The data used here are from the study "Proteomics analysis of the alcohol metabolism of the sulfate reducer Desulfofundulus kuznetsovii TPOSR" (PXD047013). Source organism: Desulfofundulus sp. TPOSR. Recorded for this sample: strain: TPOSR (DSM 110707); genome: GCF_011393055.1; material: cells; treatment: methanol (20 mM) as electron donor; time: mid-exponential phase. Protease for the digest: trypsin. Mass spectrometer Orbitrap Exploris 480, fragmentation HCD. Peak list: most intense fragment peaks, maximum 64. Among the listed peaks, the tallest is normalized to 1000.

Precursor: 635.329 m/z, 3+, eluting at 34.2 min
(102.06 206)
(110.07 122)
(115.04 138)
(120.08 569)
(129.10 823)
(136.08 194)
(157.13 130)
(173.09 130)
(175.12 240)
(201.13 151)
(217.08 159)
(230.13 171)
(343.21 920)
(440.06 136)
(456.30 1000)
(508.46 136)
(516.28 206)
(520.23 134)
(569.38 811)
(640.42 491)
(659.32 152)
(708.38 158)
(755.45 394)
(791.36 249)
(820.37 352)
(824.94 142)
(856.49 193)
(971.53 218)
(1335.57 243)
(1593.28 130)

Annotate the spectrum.
120.08,Imm-F
175.12,y1
217.08,int(DT)
230.13,a2
343.21,y3
456.30,y4
569.38,y5
640.42,y6
755.45,y7
820.37,b7
856.49,y8
971.53,y9
1335.57,b12

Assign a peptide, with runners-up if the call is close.
* AWKFGDDIDTDAIIPAR 0.99

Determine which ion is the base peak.
That's y4 at m/z 456.30, in other words the last 4 residues (IPAR), charge 1+.

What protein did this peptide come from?
3-isopropylmalate dehydratase small subunit (leuD, A0A6N7IMT0, Desulfofundulus thermobenzoicus), residues 8 to 24.

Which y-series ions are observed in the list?
y1, y3, y4, y5, y6, y7, y8 and y9.

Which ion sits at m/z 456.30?
Ion: y4. m/z: 456.30. Corresponds to the last 4 residues (IPAR), charge 1+.